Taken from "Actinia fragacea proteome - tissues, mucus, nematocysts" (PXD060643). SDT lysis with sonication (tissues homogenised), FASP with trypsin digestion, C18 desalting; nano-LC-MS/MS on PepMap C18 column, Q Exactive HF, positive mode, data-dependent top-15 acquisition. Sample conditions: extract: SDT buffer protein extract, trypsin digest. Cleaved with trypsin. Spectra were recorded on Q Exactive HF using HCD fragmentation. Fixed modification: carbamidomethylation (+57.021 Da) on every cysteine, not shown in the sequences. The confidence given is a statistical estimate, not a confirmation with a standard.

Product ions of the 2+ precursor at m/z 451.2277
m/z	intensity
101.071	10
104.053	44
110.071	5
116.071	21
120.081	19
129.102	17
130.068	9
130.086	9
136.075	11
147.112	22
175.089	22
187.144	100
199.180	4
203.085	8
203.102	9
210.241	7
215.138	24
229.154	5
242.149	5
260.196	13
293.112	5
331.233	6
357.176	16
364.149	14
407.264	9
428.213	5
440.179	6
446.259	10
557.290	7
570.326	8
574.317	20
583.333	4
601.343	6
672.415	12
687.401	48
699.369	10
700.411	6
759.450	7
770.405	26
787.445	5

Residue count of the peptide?
A total of 7 residues.

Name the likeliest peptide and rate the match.
MAEYFLK (confidence 99%)

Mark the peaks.
immonium M	104.053
immonium F	120.081
y1-18	129.102
y1-17	130.086
immonium Y	136.075
y1	147.112
a2	175.089
b2	203.085
y2	260.196
internal AEY	364.149
y3	407.264
internal EYF	440.179
y4	570.326
y5	699.369
y6	770.405

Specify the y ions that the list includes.
y1, y2, y3, y4, y5 and y6.

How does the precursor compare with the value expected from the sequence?
Compared with the calculated m/z (451.2280), the error amounts to -0.8 ppm.

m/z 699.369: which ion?
The peak at m/z 699.369 is y5: the last 5 residues (EYFLK), charge 1+.

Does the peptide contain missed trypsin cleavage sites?
No missed sites.